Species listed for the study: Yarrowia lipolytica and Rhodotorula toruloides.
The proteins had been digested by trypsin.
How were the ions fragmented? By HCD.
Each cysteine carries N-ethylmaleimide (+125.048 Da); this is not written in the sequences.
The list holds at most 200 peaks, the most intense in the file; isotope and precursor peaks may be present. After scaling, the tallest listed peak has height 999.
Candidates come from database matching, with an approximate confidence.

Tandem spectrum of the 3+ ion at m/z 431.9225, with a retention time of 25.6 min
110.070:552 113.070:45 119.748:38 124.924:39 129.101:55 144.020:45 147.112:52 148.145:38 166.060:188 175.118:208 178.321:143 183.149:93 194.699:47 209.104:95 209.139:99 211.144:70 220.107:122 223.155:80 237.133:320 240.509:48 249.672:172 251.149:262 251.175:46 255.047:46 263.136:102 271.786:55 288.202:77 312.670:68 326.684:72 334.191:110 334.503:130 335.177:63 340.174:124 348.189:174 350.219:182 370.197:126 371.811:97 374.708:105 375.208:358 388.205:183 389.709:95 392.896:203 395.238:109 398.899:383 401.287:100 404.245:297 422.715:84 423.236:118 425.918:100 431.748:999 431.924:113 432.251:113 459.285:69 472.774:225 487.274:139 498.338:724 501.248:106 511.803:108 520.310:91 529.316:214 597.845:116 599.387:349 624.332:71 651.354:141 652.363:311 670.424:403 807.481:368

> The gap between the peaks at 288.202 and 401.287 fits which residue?
The gap equals 113.085 and corresponds to leucine or isoleucine (L/I), which has a residue mass of 113.084.

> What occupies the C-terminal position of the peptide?
Arginine (R)

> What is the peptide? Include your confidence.
VHLHHATPLIR
ID confidence: 99%

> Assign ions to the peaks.
175.118 (y(1)); 288.202 (y(2)); 401.287 (y(3)); 498.338 (y(4)); 249.672 (y(4)^2+); 599.387 (y(5)); 670.424 (y(6)); 807.481 (y(7)); 404.245 (y(7)^2+); 472.774 (y(8)^2+); 529.316 (y(9)^2+); 597.845 (y(10)^2+); 398.899 (y(10)^3+); 237.133 (b(2)); 350.219 (b(3)); 487.274 (b(4)); 624.332 (b(5)); 312.670 (b(5)^2+); 348.189 (b(6)^2+); 395.238 (y(7)-H2O^2+); 520.310 (y(9)-H2O^2+); 389.709 (b(7)-H2O^2+); 209.139 (a(2)); 459.285 (a(4)); 425.918 (precursor-H2O^3+); 431.924 (precursor^3+); 183.149 (int PL-CO); 209.104 (int HA); 211.144 (int PL); 223.155 (int HL-CO); 251.149 (int HL); 388.205 (int HLH); 110.070 (immonium H)